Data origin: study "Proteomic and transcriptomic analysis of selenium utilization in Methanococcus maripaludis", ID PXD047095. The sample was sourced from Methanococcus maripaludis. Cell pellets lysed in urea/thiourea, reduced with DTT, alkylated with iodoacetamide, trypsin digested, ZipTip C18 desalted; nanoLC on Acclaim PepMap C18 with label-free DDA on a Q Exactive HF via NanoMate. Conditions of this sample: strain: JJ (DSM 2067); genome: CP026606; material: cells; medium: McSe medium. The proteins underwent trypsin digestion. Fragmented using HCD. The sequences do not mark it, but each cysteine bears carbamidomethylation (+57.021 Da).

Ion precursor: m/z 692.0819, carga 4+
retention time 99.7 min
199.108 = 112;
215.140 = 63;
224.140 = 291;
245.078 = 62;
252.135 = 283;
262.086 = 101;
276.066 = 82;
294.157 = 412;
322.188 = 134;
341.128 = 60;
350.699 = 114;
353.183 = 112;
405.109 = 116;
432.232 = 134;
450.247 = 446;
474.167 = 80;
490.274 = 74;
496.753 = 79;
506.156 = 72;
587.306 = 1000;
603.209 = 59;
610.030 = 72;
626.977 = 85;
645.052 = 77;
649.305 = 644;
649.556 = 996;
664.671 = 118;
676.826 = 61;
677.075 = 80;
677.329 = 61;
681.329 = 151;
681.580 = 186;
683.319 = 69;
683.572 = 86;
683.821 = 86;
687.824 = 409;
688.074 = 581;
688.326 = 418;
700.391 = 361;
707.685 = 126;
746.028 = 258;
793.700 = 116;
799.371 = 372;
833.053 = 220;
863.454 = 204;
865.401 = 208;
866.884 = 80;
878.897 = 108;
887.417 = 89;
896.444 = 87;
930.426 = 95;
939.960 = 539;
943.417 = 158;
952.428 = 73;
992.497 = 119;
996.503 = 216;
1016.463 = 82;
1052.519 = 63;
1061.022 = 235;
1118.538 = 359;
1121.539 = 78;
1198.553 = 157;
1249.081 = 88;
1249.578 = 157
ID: K(carb)PTCDEISNIRDTAEEYLHQFR [high]; else (carb)-KPTCDEISNIRDTAEEYLHQFR [very low]
Modifications: carbamylation on K1 | Intensity explained: 85% | Measured neutral mass: 2764.298 Da | Residues whose order the peaks leave open: N9-A14, F21-R22
Interpreted peaks for the first candidate: 199.108 -> internal PT, 245.078 -> internal DE, 252.135 -> b2-NH3, 262.086 -> internal TC, 276.066 -> internal CD, 294.157 -> y4^2, 322.188 -> y2, 350.699 -> y5^2, 353.183 -> b3-NH3, 405.109 -> internal CDE, 432.232 -> y6^2, 450.247 -> y3, 474.167 -> internal PTCD, 496.753 -> y7^2, 506.156 -> internal TCDE, 587.306 -> y4, 603.209 -> internal PTCDE, 626.977 -> y15^3, 649.305 -> y21^4, 649.556 -> y21^4 13C, 664.671 -> y16^3, 687.824 -> p-NH3^4, 688.074 -> p-NH3^4 13C, 688.326 -> p-NH3^4 13C2, 700.391 -> y5, 707.685 -> y17^3, 746.028 -> y18^3, 799.371 -> y19^3, 833.053 -> y20^3, 863.454 -> y6, 865.401 -> y21^3, 878.897 -> b15-NH3^2, 887.417 -> b15^2, 896.444 -> y14^2, 939.960 -> y15^2, 943.417 -> b16-NH3^2, 992.497 -> y7, 996.503 -> y16^2, 1052.519 -> y17-NH3^2, 1061.022 -> y17^2, 1118.538 -> y18^2, 1121.539 -> y8, 1198.553 -> y19^2, 1249.081 -> y20^2, 1249.578 -> y20^2 13C